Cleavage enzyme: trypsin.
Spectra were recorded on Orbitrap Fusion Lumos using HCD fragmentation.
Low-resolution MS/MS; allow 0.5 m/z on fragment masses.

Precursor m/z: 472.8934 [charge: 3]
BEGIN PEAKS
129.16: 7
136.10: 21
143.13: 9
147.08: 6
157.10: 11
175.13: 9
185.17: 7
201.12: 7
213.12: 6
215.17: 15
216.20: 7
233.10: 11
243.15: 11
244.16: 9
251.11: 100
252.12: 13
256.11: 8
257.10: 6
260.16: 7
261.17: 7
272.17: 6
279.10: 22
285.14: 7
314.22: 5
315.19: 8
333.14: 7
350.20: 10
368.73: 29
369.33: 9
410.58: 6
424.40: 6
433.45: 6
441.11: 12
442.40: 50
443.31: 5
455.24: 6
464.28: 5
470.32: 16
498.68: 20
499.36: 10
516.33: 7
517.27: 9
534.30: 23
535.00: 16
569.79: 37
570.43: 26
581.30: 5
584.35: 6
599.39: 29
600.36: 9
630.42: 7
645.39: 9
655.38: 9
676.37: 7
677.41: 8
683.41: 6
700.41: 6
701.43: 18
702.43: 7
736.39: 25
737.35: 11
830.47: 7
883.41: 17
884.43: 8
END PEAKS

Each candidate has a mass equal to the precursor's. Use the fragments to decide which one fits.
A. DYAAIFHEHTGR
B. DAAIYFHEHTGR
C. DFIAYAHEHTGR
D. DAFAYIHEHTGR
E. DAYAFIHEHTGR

Answer: A

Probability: 99%
Ion assignments: 136.10: imm Y, 157.10: y1-18, 175.13: y1, 215.17: y2-17, 251.11: a2, 279.10: b2, 315.19: y3-18, 350.20: b3, 368.73: y6^2+, 442.40: y7^2+, 470.32: y4, 498.68: y8^2+, 516.33: b5-18, 534.30: b5 or y9^2+, 569.79: y10^2+, 581.30: y5-18, 584.35: b10-18^2+, 599.39: y5, 600.36: y5 iso1, 736.39: y6, 737.35: y6 iso1, 883.41: y7, 884.43: y7 iso1